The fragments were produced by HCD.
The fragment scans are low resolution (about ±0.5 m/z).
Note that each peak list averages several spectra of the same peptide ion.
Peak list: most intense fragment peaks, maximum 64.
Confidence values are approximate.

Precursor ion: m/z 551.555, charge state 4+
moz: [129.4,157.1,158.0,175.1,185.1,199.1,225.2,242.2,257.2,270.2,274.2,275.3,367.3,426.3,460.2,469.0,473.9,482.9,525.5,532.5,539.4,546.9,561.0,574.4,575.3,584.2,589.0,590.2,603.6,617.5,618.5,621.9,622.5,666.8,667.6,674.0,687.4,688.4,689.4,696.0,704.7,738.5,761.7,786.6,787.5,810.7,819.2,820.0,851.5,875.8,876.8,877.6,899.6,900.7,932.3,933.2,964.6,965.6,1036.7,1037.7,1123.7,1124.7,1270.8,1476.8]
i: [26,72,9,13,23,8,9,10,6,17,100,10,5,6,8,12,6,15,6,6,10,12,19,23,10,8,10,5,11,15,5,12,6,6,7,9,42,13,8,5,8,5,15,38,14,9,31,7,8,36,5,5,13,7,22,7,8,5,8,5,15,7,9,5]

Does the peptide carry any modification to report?
The answer is no.

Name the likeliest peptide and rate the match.
ALGVLLDNHFSHLVLNADVR - 0.99

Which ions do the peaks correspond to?
y1-H2O or a2: 157.1
y1: 175.1
b2: 185.1
b3-NH3: 225.2
b3: 242.2
y2-NH3: 257.2
y2: 274.2
a5: 426.3
y4: 460.2
a6: 539.4
y5: 574.4
y5 13C: 575.3
b11(2+) or y15(3+): 584.2
y16(3+): 621.9
y18(3+): 674.0
y6: 687.4
y6 13C: 688.4
y12(2+): 704.7
y13(2+): 761.7
y7: 786.6
y7 13C: 787.5
y14(2+): 819.2
y15(2+): 875.8
y8: 899.6
y8 13C: 900.7
y16(2+): 932.3
y9: 1036.7
y9 13C: 1037.7
y10: 1123.7
y10 13C: 1124.7
y11: 1270.8

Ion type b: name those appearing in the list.
b2 and b3.

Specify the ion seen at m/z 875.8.
The peak at m/z 875.8 belongs to y15(2+), i.e. the last 15 residues (LDNHFSHLVLNADVR), charge 2+.

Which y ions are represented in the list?
y1, y2, y4, y5, y6, y7, y8, y9, y10, y11, y12, y13, y14, y15, y16 and y18.